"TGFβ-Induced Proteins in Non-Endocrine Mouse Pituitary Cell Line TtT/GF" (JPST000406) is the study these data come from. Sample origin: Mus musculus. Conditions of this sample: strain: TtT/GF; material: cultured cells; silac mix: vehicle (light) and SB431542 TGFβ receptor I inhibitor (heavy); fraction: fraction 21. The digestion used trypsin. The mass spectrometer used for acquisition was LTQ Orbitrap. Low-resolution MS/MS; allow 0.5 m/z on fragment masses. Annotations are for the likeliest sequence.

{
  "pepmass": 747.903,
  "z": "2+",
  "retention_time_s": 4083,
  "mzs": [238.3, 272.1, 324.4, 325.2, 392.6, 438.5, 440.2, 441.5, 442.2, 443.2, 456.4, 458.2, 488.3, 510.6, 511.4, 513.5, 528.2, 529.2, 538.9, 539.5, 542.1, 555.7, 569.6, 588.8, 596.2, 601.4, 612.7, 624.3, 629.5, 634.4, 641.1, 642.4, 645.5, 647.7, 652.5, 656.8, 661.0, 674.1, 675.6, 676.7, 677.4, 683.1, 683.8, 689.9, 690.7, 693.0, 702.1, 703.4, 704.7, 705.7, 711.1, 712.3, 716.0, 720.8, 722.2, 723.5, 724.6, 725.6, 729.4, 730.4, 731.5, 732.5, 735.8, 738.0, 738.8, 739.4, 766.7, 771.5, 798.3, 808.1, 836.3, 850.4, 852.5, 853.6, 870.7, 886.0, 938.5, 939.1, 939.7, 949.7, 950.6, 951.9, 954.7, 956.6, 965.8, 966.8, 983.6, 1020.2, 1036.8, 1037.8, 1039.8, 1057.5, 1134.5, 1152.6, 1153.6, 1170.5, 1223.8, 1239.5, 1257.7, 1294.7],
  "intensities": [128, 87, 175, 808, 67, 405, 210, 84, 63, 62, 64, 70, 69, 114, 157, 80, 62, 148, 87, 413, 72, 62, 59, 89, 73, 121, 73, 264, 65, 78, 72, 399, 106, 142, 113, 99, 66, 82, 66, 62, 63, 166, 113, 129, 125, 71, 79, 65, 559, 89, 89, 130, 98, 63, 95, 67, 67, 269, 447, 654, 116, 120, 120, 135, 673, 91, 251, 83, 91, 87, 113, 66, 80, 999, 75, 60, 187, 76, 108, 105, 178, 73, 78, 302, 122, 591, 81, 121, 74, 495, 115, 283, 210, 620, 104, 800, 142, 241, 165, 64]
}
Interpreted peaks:
ion	m/z
y8	853.6
y3	325.2
b11	1170.5
p-H2O++	738.8
y9	966.8
y10	1037.8
b7	729.4
y5	539.5
y4	438.5
b6	642.4
b9	956.6
b10	1057.5
y7	766.7
b4-H2O	440.2
b9-H2O	938.5
b12	1257.7
b5-H2O	511.4
b5	529.2
y11	1223.8
y2	238.3
b10-H2O	1039.8
y6	652.5
y9-NH3	949.7
b3	272.1
y6-H2O	634.4
y11++	612.7
b4	458.2
y12	1294.7
Leading candidate: EAAWAISNLTISGR[Label:13C(6)] (high)
Molecular formula: C59[13C]6H105N19O21
Share of listed intensity explained: 50%
Backbone bonds with an ion: 11 of 13
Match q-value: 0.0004
Measured neutral mass: 1493.791 Da
Order not fixed by the main ion series: E1-A2, G13-R14